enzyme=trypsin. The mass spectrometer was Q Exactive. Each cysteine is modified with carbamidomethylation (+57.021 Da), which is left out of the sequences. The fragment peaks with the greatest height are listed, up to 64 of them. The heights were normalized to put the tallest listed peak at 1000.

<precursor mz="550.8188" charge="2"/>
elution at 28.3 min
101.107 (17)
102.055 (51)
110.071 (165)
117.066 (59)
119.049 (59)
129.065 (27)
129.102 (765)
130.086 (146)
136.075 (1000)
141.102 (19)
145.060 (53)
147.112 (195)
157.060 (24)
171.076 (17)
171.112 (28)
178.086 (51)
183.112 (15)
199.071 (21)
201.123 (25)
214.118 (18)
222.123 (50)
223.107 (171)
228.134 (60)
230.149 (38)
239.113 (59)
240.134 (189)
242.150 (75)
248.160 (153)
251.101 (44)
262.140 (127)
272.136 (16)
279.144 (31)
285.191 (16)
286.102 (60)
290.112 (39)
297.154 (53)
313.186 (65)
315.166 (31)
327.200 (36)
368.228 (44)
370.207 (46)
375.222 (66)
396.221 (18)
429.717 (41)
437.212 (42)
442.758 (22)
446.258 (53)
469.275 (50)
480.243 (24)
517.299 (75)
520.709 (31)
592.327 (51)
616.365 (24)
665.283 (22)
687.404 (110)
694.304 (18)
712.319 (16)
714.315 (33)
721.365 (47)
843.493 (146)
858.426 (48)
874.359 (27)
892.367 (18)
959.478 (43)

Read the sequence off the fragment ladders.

Precursor neutral mass is 1099.623 Da (m/z 550.8188, charge state 2+).

y ladder (C-terminus first), start = water + proton (19.018):
y1 147.112: +128.094 = K
y2 262.140: +115.028 = D
y3 375.222: +113.082 = L/I
y4 446.258: +71.036 = A
y5 517.299: +71.041 = A
y6 616.365: +99.066 = V
y7 687.404: +71.039 = A
y? 843.493: +156.089 = tentatively R, or G + V, order unknown
The last y ion falls 257.14 short of MH+, which corresponds to tentatively E + K, or R + T, order unknown

Combined: [257.14][156.089]AVAALDK. These steps give only the mass of each gap. Each L may be isoleucine.

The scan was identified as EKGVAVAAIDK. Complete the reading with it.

Gap 257.14 -> EK (257.138)
Gap 156.089 -> GV (156.090)
Total: 1099.624 Da calculated, 1099.623 Da from the precursor.

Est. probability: 99%
Peaks accounted for: K immonium = 101.107, a1 = 102.055, y1-18 = 129.102, y1-17 = 130.086, y1 = 147.112, internal-GVA = 228.134, a2 = 230.149, b2-18 = 240.134, internal-AVA = 242.150, y2 = 262.140, internal-KGV = 285.191, b3-18 = 297.154, internal-AVAA = 313.186, b3 = 315.166, internal-GVAV = 327.200, y3 = 375.222, b4-18 = 396.221, y4 = 446.258, y5 = 517.299, y6 = 616.365, y7 = 687.404, y9 = 843.493